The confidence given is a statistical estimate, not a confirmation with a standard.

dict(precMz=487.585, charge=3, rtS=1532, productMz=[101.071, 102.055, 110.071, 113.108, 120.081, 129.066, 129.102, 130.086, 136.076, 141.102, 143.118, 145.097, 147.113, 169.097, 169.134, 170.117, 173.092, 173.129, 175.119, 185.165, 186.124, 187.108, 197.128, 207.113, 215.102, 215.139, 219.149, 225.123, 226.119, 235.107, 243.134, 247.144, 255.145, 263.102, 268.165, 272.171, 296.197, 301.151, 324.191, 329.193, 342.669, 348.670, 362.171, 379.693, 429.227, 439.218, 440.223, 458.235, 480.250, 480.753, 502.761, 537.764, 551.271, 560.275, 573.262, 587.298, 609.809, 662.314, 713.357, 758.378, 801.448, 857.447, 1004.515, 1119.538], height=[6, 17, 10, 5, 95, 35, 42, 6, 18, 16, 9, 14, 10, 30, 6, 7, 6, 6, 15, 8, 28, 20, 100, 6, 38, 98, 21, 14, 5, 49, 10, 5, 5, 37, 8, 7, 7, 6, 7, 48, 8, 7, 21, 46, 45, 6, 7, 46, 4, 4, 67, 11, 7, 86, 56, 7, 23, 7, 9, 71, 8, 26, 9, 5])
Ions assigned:
mz,ion
175.12,y1
272.17,y2
329.19,y3
458.24,y4
573.26,y5
758.38,y6
379.69,y6 2+
857.45,y7
429.23,y7 2+
1004.52,y8
502.76,y8 2+
1119.54,y9
560.28,y9 2+
609.81,y10 2+
243.13,b2
255.15,y2-NH3
440.22,y4-H2O
551.27,y9-H2O 2+
225.12,b2-H2O
324.19,b3-H2O
439.22,b4-H2O
102.06,a1
215.14,a2
187.11,int(VD-CO)
215.10,int(VD)
219.15,int(FV-CO)
235.11,int(DF-CO)
247.14,int(FV)
263.10,int(DF)
301.15,int(K[Carbamidomethyl]D)
362.17,int(VDF)
120.08,immonium F
ID: EIVDFVK[Carbamidomethyl]DEGPR
Assignment confidence: fairly confident
Close rivals: none close
Modified residues: carbamidomethylation on K7
Formula: C64H101N17O22
Share of listed intensity explained: 69%
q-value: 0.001
Stretches of unproven order: E1-I2

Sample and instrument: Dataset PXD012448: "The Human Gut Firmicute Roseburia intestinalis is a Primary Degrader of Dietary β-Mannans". Sample origin: Roseburia intestinalis L1-82. The study asks how the gut Firmicute Roseburia intestinalis degrades dietary β-mannans. Cultures grown on YCFA with glucose or acetylated galactoglucomannan (AcGGM) as sole carbon source were compared by label-free proteomics of gel-fractionated proteins. Experimental condition: strain: L1-82; genome: PRJNA30005; medium: YCFA with 0.5% glucose; time: mid-exponential phase. Proteolysis: trypsin. Spectra were acquired by HCD fragmentation; the instrument was Q Exactive.